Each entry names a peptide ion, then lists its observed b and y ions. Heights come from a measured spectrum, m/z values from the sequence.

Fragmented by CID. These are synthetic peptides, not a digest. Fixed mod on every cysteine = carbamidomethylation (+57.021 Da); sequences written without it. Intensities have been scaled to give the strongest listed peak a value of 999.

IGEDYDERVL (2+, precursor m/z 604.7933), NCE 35
171.1128 <10>(b2+)  231.1703 <90>(y2+)  300.1554 <170>(b3+)  316.1741 <20>(y5++)  387.2714 <350>(y3+)
397.7058 <90>(y6++)  415.1823 <430>(b4+)  455.2193 <70>(y7++)  489.7118 <480>(b8++)  516.3140 <759>(y4+)
519.7405 <170>(y8++)  539.2460 <969>(b9++)  548.2513 <250>(y9++)  578.2457 <300>(b5+)  631.3409 <999>(y5+)
693.2726 <410>(b6+)  794.4043 <969>(y6+)  822.3152 <160>(b7+)  909.4312 <879>(y7+)  978.4163 <290>(b8+)
1038.4739 <320>(y8+)  1077.4847 <150>(b9+)  1095.4952 <689>(y9+)

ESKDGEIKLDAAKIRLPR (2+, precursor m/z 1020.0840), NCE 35
385.2558 <10>(y3+)  541.3569 <20>(y4+)  697.4537 <90>(y12++)  759.3519 <10>(b7+)  782.5359 <30>(y6+)
790.4858 <999>(y14++)  847.9992 <70>(y15++)  853.5731 <20>(y7+)  887.4469 <10>(b8+)  912.0467 <20>(y16++)
924.6102 <589>(y8+)  933.0282 <50>(b17++)  955.5627 <130>(y17++)  1000.5309 <10>(b9+)  1039.6371 <30>(y9+)
1115.5579 <240>(b10+)  1152.7212 <20>(y10+)  1280.8162 <20>(y11+)  1393.9001 <10>(y12+)

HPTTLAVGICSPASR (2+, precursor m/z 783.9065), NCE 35
235.1190 <415>(b2+)  262.1510 <22>(y2+)  333.1881 <11>(y3+)  336.1666 <22>(b3+)  395.6974 <45>(y7++)
424.2082 <34>(y8++)  430.2408 <90>(y4+)  437.2143 <22>(b4+)  445.7584 <45>(b9++)  473.7424 <22>(y9++)
509.2609 <56>(y10++)  517.2729 <135>(y5+)  525.7737 <56>(b10++)  550.2984 <101>(b5+)  565.8030 <79>(y11++)
569.2897 <34>(b11++)  616.3268 <34>(y12++)  617.8161 <45>(b12++)  621.3355 <157>(b6+)  653.3347 <67>(b13++)
666.8506 <146>(y13++)  677.3035 <225>(y6+)  696.8506 <146>(b14++)  715.3770 <438>(y14++)  720.4039 <337>(b7+)
777.4254 <56>(b8+)  790.3876 <101>(y7+)  847.4091 <584>(y8+)  890.5094 <56>(b9+)  946.4775 <247>(y9+)
1017.5146 <236>(y10+)  1050.5400 <45>(b10+)  1130.5986 <56>(y11+)  1137.5721 <34>(b11+)  1231.6464 <202>(y12+)
1332.6940 <999>(y13+)  1392.6940 <112>(b14+)  1429.7468 <56>(y14+)

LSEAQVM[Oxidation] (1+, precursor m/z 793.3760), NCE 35
265.1216 <50>(y2+)  330.1660 <20>(b3+)  393.1802 <120>(y3+)  401.2031 <90>(b4+)  464.2173 <120>(y4+)
529.2617 <310>(b5+)  593.2599 <210>(y5+)  628.3301 <999>(b6+)  680.2920 <10>(y6+)

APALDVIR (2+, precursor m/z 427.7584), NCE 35
169.0972 <100>(b2+)  175.1190 <20>(y1+)  240.1343 <70>(b3+)  288.2030 <20>(y2+)  343.7134 <20>(y6++)
353.2183 <80>(b4+)  387.2714 <60>(y3+)  392.2398 <999>(y7++)  468.2453 <30>(b5+)  502.2984 <270>(y4+)
567.3137 <10>(b6+)  615.3824 <160>(y5+)  680.3978 <10>(b7+)  686.4196 <350>(y6+)  783.4723 <20>(y7+)

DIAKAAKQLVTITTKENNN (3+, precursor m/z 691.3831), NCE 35
229.1183 <100>(b2+)  247.1037 <20>(y2+)  300.1554 <60>(b3+)  361.1466 <20>(y3+)  410.6934 <20>(y7++)
413.7427 <20>(b8++)  428.2504 <40>(b4+)  467.2354 <20>(y8++)  470.2847 <120>(b9++)  490.1892 <40>(y4+)
499.2875 <80>(b5+)  517.7593 <20>(y9++)  519.8190 <260>(b10++)  567.2935 <30>(y10++)  570.3246 <689>(b6+)
618.2842 <619>(y5+)  623.8355 <20>(y11++)  626.8848 <400>(b12++)  677.4086 <120>(b13++)  698.4196 <80>(b7+)
719.3318 <559>(y6+)  727.9325 <90>(b14++)  751.9123 <40>(y13++)  787.4308 <80>(y14++)  791.9800 <130>(b15++)
820.3795 <999>(y7+)  822.9494 <200>(y15++)  826.4781 <60>(b8+)  856.5013 <200>(b16++)  886.9969 <80>(y16++)
913.5227 <340>(b17++)  922.5154 <120>(y17++)  933.4636 <300>(y8+)  939.5622 <60>(b9+)  970.5442 <559>(b18++)
1034.5112 <629>(y9+)  1038.6306 <130>(b10+)  1133.5797 <70>(y10+)  1139.6783 <40>(b11+)  1246.6637 <10>(y11+)
1252.7623 <20>(b12+)